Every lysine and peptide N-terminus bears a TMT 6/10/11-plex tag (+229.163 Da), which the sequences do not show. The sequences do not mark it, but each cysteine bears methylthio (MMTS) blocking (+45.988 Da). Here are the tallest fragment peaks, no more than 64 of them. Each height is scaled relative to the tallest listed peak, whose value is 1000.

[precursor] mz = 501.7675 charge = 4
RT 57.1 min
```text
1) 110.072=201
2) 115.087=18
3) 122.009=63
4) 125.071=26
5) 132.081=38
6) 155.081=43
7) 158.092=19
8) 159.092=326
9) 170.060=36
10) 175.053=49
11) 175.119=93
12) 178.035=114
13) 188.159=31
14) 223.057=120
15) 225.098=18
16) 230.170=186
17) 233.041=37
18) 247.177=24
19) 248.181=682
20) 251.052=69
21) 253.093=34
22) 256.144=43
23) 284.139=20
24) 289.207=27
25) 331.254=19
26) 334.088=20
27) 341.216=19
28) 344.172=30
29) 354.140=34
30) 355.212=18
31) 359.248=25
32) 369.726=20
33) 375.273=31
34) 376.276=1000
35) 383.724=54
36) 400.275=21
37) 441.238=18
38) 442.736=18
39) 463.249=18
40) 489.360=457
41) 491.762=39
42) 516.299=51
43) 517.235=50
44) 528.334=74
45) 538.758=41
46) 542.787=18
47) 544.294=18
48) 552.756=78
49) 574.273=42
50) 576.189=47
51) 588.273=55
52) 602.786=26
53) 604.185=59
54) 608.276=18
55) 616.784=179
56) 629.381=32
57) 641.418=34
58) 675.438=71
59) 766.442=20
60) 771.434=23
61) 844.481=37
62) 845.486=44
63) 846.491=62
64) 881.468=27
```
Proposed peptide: CTTDHISAAGPWLK
Conf.: 99%
Other contenders: n/a
Calculated mass: 2003.0374 Da; Mass error: +1.7 ppm; Bonds covered: 7 of 13; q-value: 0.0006; Neutral mass: 2003.041 Da; Residues whose order the peaks leave open: C1-S7
Matched peaks:
y1 376.276
y2 489.360
y3 675.438
b7^2 517.235
b8^2 552.756
b9^2 588.273
b10^2 616.784
y1-NH3 359.248
int GP 155.081
int DH-CO 225.098
int DH 253.093
int PW-CO 256.144
int PW 284.139
int TDH 354.140
Imm-H 110.072
Imm-W 159.092
cleaved tag 230.170

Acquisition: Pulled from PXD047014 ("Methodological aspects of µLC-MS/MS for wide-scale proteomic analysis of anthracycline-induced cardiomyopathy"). Sample source (organism): Oryctolagus cuniculus. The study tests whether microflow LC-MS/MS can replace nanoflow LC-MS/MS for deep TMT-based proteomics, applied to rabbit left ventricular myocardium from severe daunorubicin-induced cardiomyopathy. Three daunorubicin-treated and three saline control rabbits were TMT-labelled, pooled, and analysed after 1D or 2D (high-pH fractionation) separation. Experimental condition: strain: New Zealand White; material: left ventricular myocardium; tmt channels: daunorubicin-treated and saline control, 3 animals each. The protein sample was treated with trypsin for digestion. Acquisition: HCD on Q Exactive.